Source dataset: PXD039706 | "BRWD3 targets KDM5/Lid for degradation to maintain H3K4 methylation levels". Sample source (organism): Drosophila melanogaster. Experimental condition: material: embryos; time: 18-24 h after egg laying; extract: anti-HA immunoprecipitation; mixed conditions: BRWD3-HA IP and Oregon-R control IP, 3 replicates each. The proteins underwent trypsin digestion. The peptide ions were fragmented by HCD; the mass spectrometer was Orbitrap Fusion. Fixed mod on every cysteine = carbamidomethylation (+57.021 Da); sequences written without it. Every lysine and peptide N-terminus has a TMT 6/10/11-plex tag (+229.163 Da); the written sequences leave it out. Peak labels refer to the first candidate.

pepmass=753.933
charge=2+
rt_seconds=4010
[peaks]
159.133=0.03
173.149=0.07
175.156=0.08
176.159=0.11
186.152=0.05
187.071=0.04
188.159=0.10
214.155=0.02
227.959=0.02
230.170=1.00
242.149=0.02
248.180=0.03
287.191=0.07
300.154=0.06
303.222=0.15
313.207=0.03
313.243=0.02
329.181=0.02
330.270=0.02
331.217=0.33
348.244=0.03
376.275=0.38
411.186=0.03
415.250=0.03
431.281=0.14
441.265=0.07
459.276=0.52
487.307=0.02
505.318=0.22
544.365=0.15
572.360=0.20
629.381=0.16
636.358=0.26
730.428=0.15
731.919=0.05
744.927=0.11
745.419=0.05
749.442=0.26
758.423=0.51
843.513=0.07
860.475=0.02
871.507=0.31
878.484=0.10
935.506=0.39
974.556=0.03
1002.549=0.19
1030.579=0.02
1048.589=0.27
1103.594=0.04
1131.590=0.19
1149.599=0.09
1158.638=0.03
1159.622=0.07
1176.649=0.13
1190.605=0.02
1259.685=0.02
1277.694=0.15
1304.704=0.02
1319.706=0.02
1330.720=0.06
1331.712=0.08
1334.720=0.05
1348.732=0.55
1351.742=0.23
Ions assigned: y1 +K = 376.275; y2 +E = 505.318; y3 +M = 636.358; y4 +L = 749.442; y5 +E = 878.484; y6 +G = 935.506; y7 +L = 1048.589; y8 +Q = 1176.649; b1 +T = 331.217; b2 +Q = 459.276; b3 +L = 572.360; b4 +G = 629.381; b5 +E = 758.423; b6 +L = 871.507; b7 +M = 1002.549; b8 +E = 1131.590; y2-H2O = 487.307; y5-H2O = 860.475; y7-H2O = 1030.579; y8-H2O = 1158.638; y8-NH3 = 1159.622; b2-H2O = 441.265; a1 = 303.222; a2 = 431.281; a3 = 544.365; a5 = 730.428; a6 = 843.513; a7 = 974.556; a8 = 1103.594; prec-H2O²⁺ = 744.927; prec-NH3²⁺ = 745.419; internal GE = 187.071; internal QL-CO = 214.155; internal QL = 242.149; internal LGE = 300.154; whole tag = 230.170
Peptide call: TQLGELMEK
P(correct): 0.99
Could also be: none
Modified residues: only the fixed ones
Calculated mass: 1505.8529 Da
Backbone bonds with an ion: 8 of 8
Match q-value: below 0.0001
From protein: Myosin heavy chain 95F (jar, Q01989)
Protein positions: 644-652
Taxon: Drosophila melanogaster
Precursor neutral mass: 1505.851 Da
Order not shown by the fragments: none